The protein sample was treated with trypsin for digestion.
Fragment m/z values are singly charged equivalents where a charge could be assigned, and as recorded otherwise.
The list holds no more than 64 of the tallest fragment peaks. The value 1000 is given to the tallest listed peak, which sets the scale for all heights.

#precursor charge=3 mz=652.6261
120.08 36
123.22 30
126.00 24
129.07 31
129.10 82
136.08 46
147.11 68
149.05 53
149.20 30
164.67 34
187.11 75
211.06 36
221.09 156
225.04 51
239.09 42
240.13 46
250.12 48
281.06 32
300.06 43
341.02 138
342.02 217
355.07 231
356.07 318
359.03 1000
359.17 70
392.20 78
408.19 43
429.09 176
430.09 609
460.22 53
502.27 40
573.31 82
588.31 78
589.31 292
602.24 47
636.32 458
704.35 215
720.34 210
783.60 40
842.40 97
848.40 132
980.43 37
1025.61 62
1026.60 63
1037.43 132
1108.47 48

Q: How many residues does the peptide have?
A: 17 residues in total.

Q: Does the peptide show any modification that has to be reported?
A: Yes, the peptide has oxidation on M6.

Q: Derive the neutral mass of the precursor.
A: The m/z less the proton mass (1.00728), all multiplied by 3, is 1954.856 Da.

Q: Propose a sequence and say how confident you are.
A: KELMAM[+15.9949]QAGNDDPFNMK [highly likely]; alternatively KELM[+15.9949]AMQAGNDDPFNMK [less likely]
The doubt is over which residue is modified.

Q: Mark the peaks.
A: y1 at 147.11 | y3 at 392.20 | y5 at 636.32 | y8 at 980.43 | y9 at 1037.43 | y10 at 1108.47 | b4 at 502.27 | b5 at 573.31 | b6 at 720.34 | b7 at 848.40 | b8^2 at 460.22 | y1-H2O at 129.10 | b2-H2O at 240.13 | internal PFN at 359.17 | immonium F at 120.08

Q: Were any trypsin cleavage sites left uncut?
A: After K1; 1 in total.

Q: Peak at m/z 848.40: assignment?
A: Ion: b7. m/z: 848.40. Corresponds to the first 7 residues (KELMAMQ), charge 1+.

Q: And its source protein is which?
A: Cytochrome c oxidase subunit 5B, mitochondrial-like (LOC113494338, A0A7E5VJR7, Trichoplusia ni), residues 44 to 60; the same sequence is also encoded elsewhere (other genes: 1).